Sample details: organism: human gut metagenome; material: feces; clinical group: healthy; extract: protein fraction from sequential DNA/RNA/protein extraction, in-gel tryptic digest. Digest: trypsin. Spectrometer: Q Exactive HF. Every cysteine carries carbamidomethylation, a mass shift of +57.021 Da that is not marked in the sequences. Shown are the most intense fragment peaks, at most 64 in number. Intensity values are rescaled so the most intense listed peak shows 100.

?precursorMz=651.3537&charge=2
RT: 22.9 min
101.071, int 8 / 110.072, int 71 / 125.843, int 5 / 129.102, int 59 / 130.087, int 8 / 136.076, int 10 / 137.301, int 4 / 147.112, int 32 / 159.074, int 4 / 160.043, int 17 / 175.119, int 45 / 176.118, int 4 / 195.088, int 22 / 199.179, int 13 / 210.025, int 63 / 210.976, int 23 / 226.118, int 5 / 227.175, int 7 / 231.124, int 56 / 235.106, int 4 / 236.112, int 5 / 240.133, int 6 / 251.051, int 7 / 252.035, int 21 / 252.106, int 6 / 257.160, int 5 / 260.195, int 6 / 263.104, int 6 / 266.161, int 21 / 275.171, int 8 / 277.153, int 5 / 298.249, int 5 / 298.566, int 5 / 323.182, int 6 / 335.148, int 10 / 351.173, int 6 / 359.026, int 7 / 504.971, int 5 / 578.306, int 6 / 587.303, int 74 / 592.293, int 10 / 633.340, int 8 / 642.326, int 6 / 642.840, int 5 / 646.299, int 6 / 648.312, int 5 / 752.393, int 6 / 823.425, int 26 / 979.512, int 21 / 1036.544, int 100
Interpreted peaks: y1 +R (175.119) | y6 (752.393) | y7 +A (823.425) | y9 +GV (979.512) | y10 +G (1036.544) | y11^2+ +H (587.303) | b2 +KH (266.161) | b3 +G (323.182) | y2-NH3 (257.160) | precursor-NH3^2+ (642.840) | int. HG (195.088) | int. HGG (252.106) | immonium H (110.072)
ID: KHGGVAETFTVR
Assignment confidence: very strong, 99%
PTMs: none; Monoisotopic mass: 1300.6888 Da; Bond coverage: 6 of 11; Measured neutral mass: 1300.693 Da